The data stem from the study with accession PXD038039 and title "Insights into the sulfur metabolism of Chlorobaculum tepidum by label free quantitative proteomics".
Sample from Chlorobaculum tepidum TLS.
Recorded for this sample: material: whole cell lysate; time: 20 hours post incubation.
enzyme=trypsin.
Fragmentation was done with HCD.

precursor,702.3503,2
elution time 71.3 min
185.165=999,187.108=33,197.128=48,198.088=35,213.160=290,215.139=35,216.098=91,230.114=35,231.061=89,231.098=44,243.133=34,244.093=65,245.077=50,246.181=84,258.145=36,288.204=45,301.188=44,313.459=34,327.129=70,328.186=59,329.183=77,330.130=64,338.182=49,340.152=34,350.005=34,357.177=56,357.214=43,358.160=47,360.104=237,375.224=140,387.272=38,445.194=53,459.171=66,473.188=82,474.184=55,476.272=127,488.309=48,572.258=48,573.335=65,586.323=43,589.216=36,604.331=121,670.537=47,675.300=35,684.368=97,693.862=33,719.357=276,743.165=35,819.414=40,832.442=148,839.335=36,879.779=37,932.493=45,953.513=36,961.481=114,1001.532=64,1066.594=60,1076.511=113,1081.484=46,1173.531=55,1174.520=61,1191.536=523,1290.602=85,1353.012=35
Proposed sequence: IVDDEIDQTEVK (prob. 99%)
Formula: C59H98N14O25 | Calculated monoisotopic mass: 1402.6828 Da | Backbone bonds with an ion: 10 of 11 | Source protein: Phosphate-specific transport system accessory protein PhoU (phoU, Q8KDZ4) | Residues: 48-59 | Taxon: Chlorobaculum tepidum | Neutral mass: 1402.686 Da | Stretches of unproven order: V11-K12
Annotation: 246.18 -> y2, 375.22 -> y3, 476.27 -> y4, 604.33 -> y5, 719.36 -> y6, 832.44 -> y7, 961.48 -> y8, 1076.51 -> y9, 1191.54 -> y10, 1290.60 -> y11, 213.16 -> b2, 328.19 -> b3, 572.26 -> b5, 357.21 -> y3-H2O, 586.32 -> y5-H2O, 1173.53 -> y10-H2O, 1174.52 -> y10-NH3, 185.17 -> a2, 215.14 -> int. EI-CO, 216.10 -> int. DQ-CO, 230.11 -> int. QT, 231.06 -> int. DD, 231.10 -> int. TE, 243.13 -> int. EI, 244.09 -> int. DQ, 245.08 -> int. DE, 330.13 -> int. VDD, 340.15 -> int. DEI-H2O, 357.18 -> int. IDQ, 358.16 -> int. DEI, 360.10 -> int. DDE, 459.17 -> int. VDDE, 473.19 -> int. DDEI, 474.18 -> int. DQTE